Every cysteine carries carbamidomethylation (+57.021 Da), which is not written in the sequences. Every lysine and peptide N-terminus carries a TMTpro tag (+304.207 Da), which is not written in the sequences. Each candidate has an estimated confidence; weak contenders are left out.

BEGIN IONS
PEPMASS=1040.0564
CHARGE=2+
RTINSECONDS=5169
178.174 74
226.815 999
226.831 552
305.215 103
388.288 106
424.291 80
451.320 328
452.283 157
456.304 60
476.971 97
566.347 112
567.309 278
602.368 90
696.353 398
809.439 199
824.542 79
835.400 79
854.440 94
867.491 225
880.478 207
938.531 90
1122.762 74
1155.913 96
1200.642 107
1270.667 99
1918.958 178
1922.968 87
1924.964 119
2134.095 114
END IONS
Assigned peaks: intact tag at 305.22; a1 at 424.29; y1 at 451.32; b1 at 452.28; y2 at 566.35; b2 at 567.31; b3 at 696.35; b4 at 809.44; y5 at 867.49; b5 at 880.48; y6 at 938.53; y9 at 1270.67
Possible identities:
#1 FDEIAFNAGMLDK (secure)
Elemental formula: C82[13C]14H149N17[15N]4O27S
Precursor mass error: -1.0 ppm
Bond coverage: 9 of 12
Precursor neutral mass: 2078.098 Da

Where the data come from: Cleaved with trypsin. The instrument was Orbitrap Fusion Lumos.